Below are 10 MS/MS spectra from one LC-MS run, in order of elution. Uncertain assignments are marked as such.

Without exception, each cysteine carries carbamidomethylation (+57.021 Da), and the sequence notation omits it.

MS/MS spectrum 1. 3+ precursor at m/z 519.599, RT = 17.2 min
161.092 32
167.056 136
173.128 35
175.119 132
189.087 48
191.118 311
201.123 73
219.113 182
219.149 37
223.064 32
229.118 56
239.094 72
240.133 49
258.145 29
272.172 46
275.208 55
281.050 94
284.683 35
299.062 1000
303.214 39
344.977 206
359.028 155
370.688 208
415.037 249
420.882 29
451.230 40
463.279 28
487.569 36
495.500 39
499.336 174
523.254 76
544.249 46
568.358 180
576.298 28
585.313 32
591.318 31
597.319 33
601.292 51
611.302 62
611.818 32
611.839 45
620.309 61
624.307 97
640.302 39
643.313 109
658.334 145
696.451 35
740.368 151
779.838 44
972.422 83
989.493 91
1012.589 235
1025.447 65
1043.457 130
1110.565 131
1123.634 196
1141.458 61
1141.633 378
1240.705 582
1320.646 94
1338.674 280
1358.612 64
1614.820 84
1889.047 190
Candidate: AFVESTQKS(ph)PVKR - almost certain
Labelled peaks:
161.092 32 n/a
167.056 136 n/a
173.128 35 n/a
175.119 132 y1
189.087 48 n/a
191.118 311 a2
201.123 73 n/a
219.113 182 b2
219.149 37 n/a
223.064 32 n/a
229.118 56 n/a
239.094 72 n/a
240.133 49 n/a
258.145 29 n/a
272.172 46 n/a
275.208 55 n/a
281.050 94 n/a
284.683 35 y5-H3PO4^2+
299.062 1000 n/a
303.214 39 y2
344.977 206 n/a
359.028 155 n/a
370.688 208 n/a
415.037 249 n/a
420.882 29 n/a
451.230 40 n/a
463.279 28 y8-H3PO4^2+
487.569 36 n/a
495.500 39 n/a
499.336 174 y4
523.254 76 n/a
544.249 46 n/a
568.358 180 y5-H3PO4
576.298 28 n/a
585.313 32 n/a
591.318 31 n/a
597.319 33 n/a
601.292 51 n/a
611.302 62 y10-H2O^2+
611.818 32 n/a
611.839 45 n/a
620.309 61 y10^2+
624.307 97 n/a
640.302 39 n/a
643.313 109 n/a
658.334 145 n/a
696.451 35 y6-H3PO4
740.368 151 n/a
779.838 44 n/a
972.422 83 n/a
989.493 91 n/a
1012.589 235 y9-H3PO4
1025.447 65 n/a
1043.457 130 n/a
1110.565 131 y9
1123.634 196 n/a
1141.458 61 n/a
1141.633 378 y10-H3PO4
1240.705 582 y11-H3PO4
1320.646 94 n/a
1338.674 280 y11
1358.612 64 n/a
1614.820 84 n/a
1889.047 190 n/a

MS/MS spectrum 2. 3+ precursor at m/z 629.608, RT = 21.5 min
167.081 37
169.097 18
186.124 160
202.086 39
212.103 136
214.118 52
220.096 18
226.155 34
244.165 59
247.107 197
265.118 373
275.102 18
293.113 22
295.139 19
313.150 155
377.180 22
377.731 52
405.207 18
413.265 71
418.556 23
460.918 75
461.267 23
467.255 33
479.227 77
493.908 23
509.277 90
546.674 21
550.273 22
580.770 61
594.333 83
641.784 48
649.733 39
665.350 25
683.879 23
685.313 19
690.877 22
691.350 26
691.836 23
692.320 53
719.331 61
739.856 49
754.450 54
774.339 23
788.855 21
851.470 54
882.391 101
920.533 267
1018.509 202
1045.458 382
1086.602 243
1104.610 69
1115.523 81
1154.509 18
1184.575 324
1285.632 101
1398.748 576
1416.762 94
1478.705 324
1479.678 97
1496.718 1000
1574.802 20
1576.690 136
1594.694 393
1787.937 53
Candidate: EYPNTPS(ph)PS(ph)PERKPK - more likely than not; alternatively EYPNT(ph)PSPS(ph)PERKPK - less likely
Labelled peaks, assuming the first:
167.081 37 n/a
169.097 18 n/a
186.124 160 n/a
202.086 39 n/a
212.103 136 int PN
214.118 52 n/a
220.096 18 n/a
226.155 34 y2-H2O
244.165 59 y2
247.107 197 n/a
265.118 373 a2
275.102 18 b2-H2O
293.113 22 b2
295.139 19 int PNT-H2O
313.150 155 int PNT
377.180 22 n/a
377.731 52 y6^2+
405.207 18 n/a
413.265 71 n/a
418.556 23 n/a
460.918 75 n/a
461.267 23 n/a
467.255 33 n/a
479.227 77 n/a
493.908 23 n/a
509.277 90 n/a
546.674 21 n/a
550.273 22 n/a
580.770 61 n/a
594.333 83 n/a
641.784 48 y10^2+
649.733 39 n/a
665.350 25 n/a
683.879 23 n/a
685.313 19 n/a
690.877 22 n/a
691.350 26 n/a
691.836 23 n/a
692.320 53 n/a
719.331 61 n/a
739.856 49 n/a
754.450 54 y6
774.339 23 n/a
788.855 21 y13-H2O^2+
851.470 54 n/a
882.391 101 n/a
920.533 267 y8-H3PO4
1018.509 202 y8
1045.458 382 n/a
1086.602 243 n/a
1104.610 69 n/a
1115.523 81 n/a
1154.509 18 n/a
1184.575 324 y10-H3PO4
1285.632 101 y11-H3PO4
1398.748 576 n/a
1416.762 94 n/a
1478.705 324 n/a
1479.678 97 n/a
1496.718 1000 y13-H3PO4
1574.802 20 n/a
1576.690 136 y13-H2O
1594.694 393 y13
1787.937 53 n/a

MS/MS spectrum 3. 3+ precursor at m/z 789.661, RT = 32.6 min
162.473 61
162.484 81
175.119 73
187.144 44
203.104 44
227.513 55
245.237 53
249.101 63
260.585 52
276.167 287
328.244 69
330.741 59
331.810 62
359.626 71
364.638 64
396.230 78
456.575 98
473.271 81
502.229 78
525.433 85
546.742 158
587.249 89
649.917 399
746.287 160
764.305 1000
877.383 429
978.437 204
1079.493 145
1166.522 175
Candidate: TDGVKESS(ph)ESTSTTIEDEDTR - less likely; alternatively TDGVKES(ph)SESTSTTIEDEDTR - less likely; alternatively T(ph)DGVKESSESTSTTIEDEDTR - less likely; alternatively TDGVKESSES(ph)TSTTIEDEDTR - less likely
Labelled peaks, assuming the first:
162.473 61 n/a
162.484 81 n/a
175.119 73 y1
187.144 44 n/a
203.104 44 int TT
227.513 55 n/a
245.237 53 n/a
249.101 63 n/a
260.585 52 n/a
276.167 287 y2
328.244 69 n/a
330.741 59 n/a
331.810 62 n/a
359.626 71 n/a
364.638 64 n/a
396.230 78 n/a
456.575 98 n/a
473.271 81 n/a
502.229 78 y4-H2O
525.433 85 n/a
546.742 158 n/a
587.249 89 n/a
649.917 399 n/a
746.287 160 y6-H2O
764.305 1000 y6
877.383 429 y7
978.437 204 y8
1079.493 145 y9
1166.522 175 y10

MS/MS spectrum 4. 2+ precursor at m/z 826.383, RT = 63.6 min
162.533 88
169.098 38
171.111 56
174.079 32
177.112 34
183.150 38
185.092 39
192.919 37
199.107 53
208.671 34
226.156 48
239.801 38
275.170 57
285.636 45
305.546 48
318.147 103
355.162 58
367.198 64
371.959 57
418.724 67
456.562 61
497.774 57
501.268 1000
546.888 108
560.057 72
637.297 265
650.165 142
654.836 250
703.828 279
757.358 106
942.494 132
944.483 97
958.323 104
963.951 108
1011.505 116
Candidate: SGTPSLS(ph)PSSAVPEQK - highly likely; alternatively SGTPS(ph)LSPSSAVPEQK - less likely
Labelled peaks, assuming the first:
162.533 88 n/a
169.098 38 n/a
171.111 56 int AV
174.079 32 n/a
177.112 34 n/a
183.150 38 n/a
185.092 39 int PS
192.919 37 n/a
199.107 53 int TP
208.671 34 n/a
226.156 48 n/a
239.801 38 n/a
275.170 57 y2
285.636 45 n/a
305.546 48 n/a
318.147 103 n/a
355.162 58 int PEQ
367.198 64 n/a
371.959 57 n/a
418.724 67 n/a
456.562 61 n/a
497.774 57 n/a
501.268 1000 y4
546.888 108 n/a
560.057 72 n/a
637.297 265 n/a
650.165 142 n/a
654.836 250 y13-H3PO4^2+
703.828 279 y13^2+
757.358 106 n/a
942.494 132 y9
944.483 97 n/a
958.323 104 n/a
963.951 108 n/a
1011.505 116 y10-H3PO4

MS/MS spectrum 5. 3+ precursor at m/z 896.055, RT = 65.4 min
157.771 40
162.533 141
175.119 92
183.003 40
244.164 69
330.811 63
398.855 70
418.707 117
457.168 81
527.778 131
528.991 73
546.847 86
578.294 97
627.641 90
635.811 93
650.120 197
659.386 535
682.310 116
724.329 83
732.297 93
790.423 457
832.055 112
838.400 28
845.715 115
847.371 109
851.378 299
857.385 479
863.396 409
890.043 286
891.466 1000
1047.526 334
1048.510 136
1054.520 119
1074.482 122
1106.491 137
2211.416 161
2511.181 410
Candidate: ESGNSTMGRTS(ph)LDDTYTMGEGLKR - about even; alternatively ESGNST(ph)MGRTSLDDTYTMGEGLKR - less likely; alternatively ESGNSTMGRT(ph)SLDDTYTMGEGLKR - less likely
Labelled peaks, assuming the first:
157.771 40 n/a
162.533 141 n/a
175.119 92 y1
183.003 40 n/a
244.164 69 n/a
330.811 63 n/a
398.855 70 n/a
418.707 117 n/a
457.168 81 b5-H2O
527.778 131 y9^2+
528.991 73 n/a
546.847 86 n/a
578.294 97 y10^2+
627.641 90 n/a
635.811 93 y11^2+
650.120 197 n/a
659.386 535 y6
682.310 116 n/a
724.329 83 n/a
732.297 93 n/a
790.423 457 y7
832.055 112 n/a
838.400 28 n/a
845.715 115 n/a
847.371 109 n/a
851.378 299 n/a
857.385 479 n/a
863.396 409 precursor-H3PO4^3+
890.043 286 precursor-H2O^3+
891.466 1000 y8
1047.526 334 n/a
1048.510 136 n/a
1054.520 119 y9
1074.482 122 n/a
1106.491 137 y19^2+
2211.416 161 n/a
2511.181 410 n/a

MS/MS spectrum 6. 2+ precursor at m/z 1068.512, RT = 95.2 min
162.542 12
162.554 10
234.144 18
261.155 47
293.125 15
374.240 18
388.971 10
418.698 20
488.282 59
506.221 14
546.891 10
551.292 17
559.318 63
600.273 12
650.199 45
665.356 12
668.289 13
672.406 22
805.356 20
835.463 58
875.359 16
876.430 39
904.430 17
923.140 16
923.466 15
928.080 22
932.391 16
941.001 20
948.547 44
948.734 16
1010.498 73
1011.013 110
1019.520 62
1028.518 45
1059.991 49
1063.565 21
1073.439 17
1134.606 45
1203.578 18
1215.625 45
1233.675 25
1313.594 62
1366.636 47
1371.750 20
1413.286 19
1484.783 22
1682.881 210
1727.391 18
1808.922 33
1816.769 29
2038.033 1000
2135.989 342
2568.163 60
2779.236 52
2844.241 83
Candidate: ASAGS(ph)PTGGHVADIYLANLNK - highly likely; alternatively AS(ph)AGSPTGGHVADIYLANLNK - less likely
Labelled peaks, assuming the first:
162.542 12 n/a
162.554 10 n/a
234.144 18 n/a
261.155 47 y2
293.125 15 n/a
374.240 18 y3
388.971 10 n/a
418.698 20 n/a
488.282 59 y4
506.221 14 n/a
546.891 10 n/a
551.292 17 n/a
559.318 63 y5
600.273 12 n/a
650.199 45 n/a
665.356 12 n/a
668.289 13 b9-H3PO4
672.406 22 y6
805.356 20 b10-H3PO4
835.463 58 y7
875.359 16 n/a
876.430 39 n/a
904.430 17 b11-H3PO4
923.140 16 n/a
923.466 15 n/a
928.080 22 n/a
932.391 16 n/a
941.001 20 n/a
948.547 44 y8
948.734 16 n/a
1010.498 73 n/a
1011.013 110 n/a
1019.520 62 precursor-H3PO4^2+
1028.518 45 n/a
1059.991 49 precursor-NH3^2+
1063.565 21 y9
1073.439 17 b12
1134.606 45 y10
1203.578 18 b14-H3PO4
1215.625 45 n/a
1233.675 25 y11
1313.594 62 n/a
1366.636 47 b15-H3PO4
1371.750 20 n/a
1413.286 19 n/a
1484.783 22 y14
1682.881 210 y16
1727.391 18 n/a
1808.922 33 y18-H3PO4
1816.769 29 n/a
2038.033 1000 n/a
2135.989 342 n/a
2568.163 60 n/a
2779.236 52 n/a
2844.241 83 n/a

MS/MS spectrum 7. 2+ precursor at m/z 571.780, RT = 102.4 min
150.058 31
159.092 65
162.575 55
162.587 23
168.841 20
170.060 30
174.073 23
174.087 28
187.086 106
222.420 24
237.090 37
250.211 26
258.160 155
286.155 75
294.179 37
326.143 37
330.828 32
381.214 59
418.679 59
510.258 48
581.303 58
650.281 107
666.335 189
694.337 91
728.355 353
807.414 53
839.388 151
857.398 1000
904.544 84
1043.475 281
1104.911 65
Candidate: VWEFAESFK - almost certain
Labelled peaks:
150.058 31 n/a
159.092 65 W immonium
162.575 55 n/a
162.587 23 n/a
168.841 20 n/a
170.060 30 n/a
174.073 23 n/a
174.087 28 n/a
187.086 106 n/a
222.420 24 n/a
237.090 37 n/a
250.211 26 n/a
258.160 155 a2
286.155 75 b2
294.179 37 y2
326.143 37 n/a
330.828 32 n/a
381.214 59 y3
418.679 59 n/a
510.258 48 y4
581.303 58 y5
650.281 107 n/a
666.335 189 n/a
694.337 91 n/a
728.355 353 y6
807.414 53 n/a
839.388 151 y7-H2O
857.398 1000 y7
904.544 84 n/a
1043.475 281 y8
1104.911 65 n/a

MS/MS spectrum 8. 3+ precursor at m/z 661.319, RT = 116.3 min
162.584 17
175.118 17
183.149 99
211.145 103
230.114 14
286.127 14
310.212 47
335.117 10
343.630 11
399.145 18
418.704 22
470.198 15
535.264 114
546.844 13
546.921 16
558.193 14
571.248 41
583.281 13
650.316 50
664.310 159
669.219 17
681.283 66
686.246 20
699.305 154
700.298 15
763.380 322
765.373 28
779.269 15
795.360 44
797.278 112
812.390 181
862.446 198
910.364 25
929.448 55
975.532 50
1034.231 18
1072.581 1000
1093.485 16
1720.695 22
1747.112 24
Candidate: TQSS(ph)GQQIPLVVESCIR - about even; alternatively TQS(ph)SGQQIPLVVESCIR - about even; alternatively T(ph)QSSGQQIPLVVESCIR - less likely
Labelled peaks, assuming the first:
162.584 17 n/a
175.118 17 y1
183.149 99 int IP-CO
211.145 103 int IP
230.114 14 b2
286.127 14 n/a
310.212 47 int PLV
335.117 10 n/a
343.630 11 n/a
399.145 18 n/a
418.704 22 n/a
470.198 15 n/a
535.264 114 y4
546.844 13 n/a
546.921 16 n/a
558.193 14 n/a
571.248 41 b6-H3PO4
583.281 13 n/a
650.316 50 n/a
664.310 159 y5
669.219 17 b6
681.283 66 n/a
686.246 20 n/a
699.305 154 b7-H3PO4
700.298 15 n/a
763.380 322 y6
765.373 28 n/a
779.269 15 b7-H2O
795.360 44 n/a
797.278 112 b7
812.390 181 b8-H3PO4
862.446 198 y7
910.364 25 b8
929.448 55 n/a
975.532 50 y8
1034.231 18 n/a
1072.581 1000 y9
1093.485 16 n/a
1720.695 22 n/a
1747.112 24 n/a

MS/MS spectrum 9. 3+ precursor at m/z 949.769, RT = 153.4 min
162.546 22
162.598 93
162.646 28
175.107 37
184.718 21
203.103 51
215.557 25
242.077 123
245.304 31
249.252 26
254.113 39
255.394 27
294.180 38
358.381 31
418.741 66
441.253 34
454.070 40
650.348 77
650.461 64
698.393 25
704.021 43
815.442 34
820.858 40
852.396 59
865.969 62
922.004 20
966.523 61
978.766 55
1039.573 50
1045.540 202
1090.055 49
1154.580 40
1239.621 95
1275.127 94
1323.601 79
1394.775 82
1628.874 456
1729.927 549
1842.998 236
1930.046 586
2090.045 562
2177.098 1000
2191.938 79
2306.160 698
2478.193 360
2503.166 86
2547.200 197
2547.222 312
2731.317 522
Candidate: TTS(ph)GDESCSLTSFRPATLTVTNFFK - highly likely; alternatively TTSGDES(ph)CSLTSFRPATLTVTNFFK - less likely
Labelled peaks, assuming the first:
162.546 22 n/a
162.598 93 n/a
162.646 28 n/a
175.107 37 a2
184.718 21 n/a
203.103 51 b2
215.557 25 n/a
242.077 123 n/a
245.304 31 n/a
249.252 26 n/a
254.113 39 n/a
255.394 27 n/a
294.180 38 y2
358.381 31 n/a
418.741 66 n/a
441.253 34 y3
454.070 40 n/a
650.348 77 n/a
650.461 64 n/a
698.393 25 n/a
704.021 43 n/a
815.442 34 n/a
820.858 40 n/a
852.396 59 n/a
865.969 62 n/a
922.004 20 y16^2+
966.523 61 n/a
978.766 55 n/a
1039.573 50 n/a
1045.540 202 y18^2+
1090.055 49 n/a
1154.580 40 n/a
1239.621 95 y22^2+
1275.127 94 n/a
1323.601 79 n/a
1394.775 82 y12
1628.874 456 y14
1729.927 549 y15
1842.998 236 y16
1930.046 586 y17
2090.045 562 y18
2177.098 1000 y19
2191.938 79 b20
2306.160 698 y20
2478.193 360 y22
2503.166 86 n/a
2547.200 197 n/a
2547.222 312 y23-H3PO4
2731.317 522 n/a

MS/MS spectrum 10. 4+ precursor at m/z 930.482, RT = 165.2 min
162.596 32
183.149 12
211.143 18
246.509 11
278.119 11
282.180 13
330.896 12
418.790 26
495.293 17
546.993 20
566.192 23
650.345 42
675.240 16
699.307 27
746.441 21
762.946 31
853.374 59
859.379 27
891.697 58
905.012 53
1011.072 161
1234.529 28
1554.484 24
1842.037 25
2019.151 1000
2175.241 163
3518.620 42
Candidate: (pyro)-QS(ph)SLSKPLESNYFGVPLANVVSPERPIPLFIEK - less likely; alternatively (pyro)-QSS(ph)LSKPLESNYFGVPLANVVSPERPIPLFIEK - less likely; alternatively (pyro)-QSSLS(ph)KPLESNYFGVPLANVVSPERPIPLFIEK - less likely; alternatively (pyro)-QSSLSKPLES(ph)NYFGVPLANVVSPERPIPLFIEK - less likely
Labelled peaks, assuming the first:
162.596 32 n/a
183.149 12 int PL-CO
211.143 18 int PL
246.509 11 n/a
278.119 11 n/a
282.180 13 int PLA
330.896 12 n/a
418.790 26 n/a
495.293 17 int PLANV
546.993 20 n/a
566.192 23 n/a
650.345 42 n/a
675.240 16 n/a
699.307 27 n/a
746.441 21 y6
762.946 31 y13^2+
853.374 59 n/a
859.379 27 n/a
891.697 58 n/a
905.012 53 y16^2+
1011.072 161 n/a
1234.529 28 b11
1554.484 24 n/a
1842.037 25 n/a
2019.151 1000 y18
2175.241 163 y20
3518.620 42 n/a

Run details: Biological source: Carassius carassius. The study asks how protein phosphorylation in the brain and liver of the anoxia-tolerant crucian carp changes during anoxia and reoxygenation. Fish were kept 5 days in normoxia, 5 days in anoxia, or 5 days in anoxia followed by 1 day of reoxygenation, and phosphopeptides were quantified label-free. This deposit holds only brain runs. Sample conditions: material: brain; extract: phosphopeptides (TiO2 enrichment). Digest: trypsin. Measured on Q Exactive.